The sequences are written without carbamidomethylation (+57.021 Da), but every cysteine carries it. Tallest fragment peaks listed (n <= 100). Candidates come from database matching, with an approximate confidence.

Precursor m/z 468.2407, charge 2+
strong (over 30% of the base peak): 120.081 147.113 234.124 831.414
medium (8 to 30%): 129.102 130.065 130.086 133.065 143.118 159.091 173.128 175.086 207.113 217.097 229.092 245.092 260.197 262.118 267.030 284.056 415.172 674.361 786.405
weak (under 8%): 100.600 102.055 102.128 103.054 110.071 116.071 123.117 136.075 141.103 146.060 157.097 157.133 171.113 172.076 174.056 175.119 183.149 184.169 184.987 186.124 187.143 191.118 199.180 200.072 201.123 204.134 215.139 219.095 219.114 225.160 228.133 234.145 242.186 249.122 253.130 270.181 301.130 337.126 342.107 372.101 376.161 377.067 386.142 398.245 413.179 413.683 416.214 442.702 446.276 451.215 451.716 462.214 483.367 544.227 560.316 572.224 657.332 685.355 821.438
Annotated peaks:
147.113 y1
260.197 y2
446.276 y3
560.316 y4
674.361 y5
262.118 b2
376.161 b3
129.102 y1-H2O
130.086 y1-NH3
242.186 y2-H2O
657.332 y5-NH3
245.092 b2-NH3
234.124 a2
229.092 internal-NN
301.130 internal-NW
415.172 internal-NNW
120.081 immonium F
159.091 immonium W
Ranking:
1. NFNNWLK, probability 99%
Mods: none | Elemental formula: C44H62N12O11 | Monoisotopic mass: 934.4661 Da | Error: +0.8 ppm | Share of listed intensity explained: 52% | Bonds covered: 5 of 6 | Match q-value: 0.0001 | Observed mass: 934.467 Da

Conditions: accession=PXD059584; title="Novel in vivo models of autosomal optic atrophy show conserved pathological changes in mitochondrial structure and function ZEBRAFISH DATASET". This one is from Danio rerio. The peptides result from digestion with trypsin. The peptides were measured on Q Exactive. Charge deconvolution was applied to those fragments whose charge was readable.